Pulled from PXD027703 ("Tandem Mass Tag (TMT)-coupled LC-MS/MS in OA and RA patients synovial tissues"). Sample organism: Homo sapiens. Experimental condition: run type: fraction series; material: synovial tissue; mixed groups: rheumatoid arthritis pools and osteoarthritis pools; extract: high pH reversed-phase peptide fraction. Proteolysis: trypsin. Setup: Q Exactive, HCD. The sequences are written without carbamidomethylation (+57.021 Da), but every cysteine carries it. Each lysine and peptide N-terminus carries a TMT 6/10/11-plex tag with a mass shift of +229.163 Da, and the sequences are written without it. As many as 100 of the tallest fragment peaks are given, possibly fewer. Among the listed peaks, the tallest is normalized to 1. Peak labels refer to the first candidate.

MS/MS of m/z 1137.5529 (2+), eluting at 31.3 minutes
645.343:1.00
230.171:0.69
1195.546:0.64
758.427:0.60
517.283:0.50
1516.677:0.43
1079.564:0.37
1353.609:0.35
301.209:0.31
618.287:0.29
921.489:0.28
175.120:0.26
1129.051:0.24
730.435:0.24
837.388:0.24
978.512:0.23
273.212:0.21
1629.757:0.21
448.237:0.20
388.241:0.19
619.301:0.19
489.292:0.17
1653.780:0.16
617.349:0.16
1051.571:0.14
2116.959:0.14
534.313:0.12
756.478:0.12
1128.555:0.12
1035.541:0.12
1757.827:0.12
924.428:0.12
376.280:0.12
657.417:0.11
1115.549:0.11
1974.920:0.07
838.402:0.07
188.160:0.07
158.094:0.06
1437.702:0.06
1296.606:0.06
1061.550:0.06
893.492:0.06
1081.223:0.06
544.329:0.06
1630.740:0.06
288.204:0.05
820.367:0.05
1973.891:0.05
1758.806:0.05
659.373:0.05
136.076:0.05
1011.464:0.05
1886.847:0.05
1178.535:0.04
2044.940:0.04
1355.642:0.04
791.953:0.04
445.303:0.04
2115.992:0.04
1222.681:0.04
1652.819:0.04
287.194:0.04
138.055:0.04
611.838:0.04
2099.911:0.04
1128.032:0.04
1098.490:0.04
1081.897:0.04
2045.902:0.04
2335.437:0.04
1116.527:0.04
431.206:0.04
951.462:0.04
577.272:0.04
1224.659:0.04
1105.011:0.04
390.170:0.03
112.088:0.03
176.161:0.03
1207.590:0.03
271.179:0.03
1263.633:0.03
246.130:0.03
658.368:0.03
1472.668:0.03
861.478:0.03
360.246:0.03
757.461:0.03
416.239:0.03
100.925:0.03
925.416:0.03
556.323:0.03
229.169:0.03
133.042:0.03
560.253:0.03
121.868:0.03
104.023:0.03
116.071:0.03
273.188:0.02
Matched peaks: 175.120 y1 | 288.204 y2 | 448.237 y3 | 577.272 y4 | 837.388 y6 | 924.428 y7 | 1011.464 y8 | 1098.490 y9 | 1195.546 y10 | 1296.606 y11 | 1353.609 y12 | 1516.677 y13 | 1629.757 y14 | 1757.827 y15 | 1886.847 y16 | 1973.891 y17 | 301.209 b1 | 388.241 b2 | 517.283 b3 | 645.343 b4 | 758.427 b5 | 921.489 b6 | 978.512 b7 | 1079.564 b8 | 1263.633 b10 | 1437.702 b12 | 158.094 y1-NH3 | 271.179 y2-NH3 | 431.206 y3-NH3 | 560.253 y4-NH3 | 820.367 y6-NH3 | 1178.535 y10-NH3 | 1061.550 b8-H2O | 273.212 a1 | 360.246 a2 | 489.292 a3 | 617.349 a4 | 730.435 a5 | 893.492 a6 | 1051.571 a8 | 1128.555 p-H2O^2 | 1129.051 p-NH3^2 | 390.170 int. PYE | 112.088 R-NH3 immonium | 133.042 C(cam) immonium | 136.076 Y immonium | 230.171 tag ion
Candidate sequences:
#1 ASEQIYGTPSSSPYECLR: 0.99
Molecular formula: C95[13C]4H153N24[15N]O34S; Calculated mass: 2273.0837 Da; Error: +3.3 ppm; Intensity explained: 74%; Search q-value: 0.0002; From protein: Dynactin subunit 1 (DCTN1, Q14203); Protein's organism: Homo sapiens; Observed mass: 2273.091 Da; Order not shown by the fragments: P13-Y14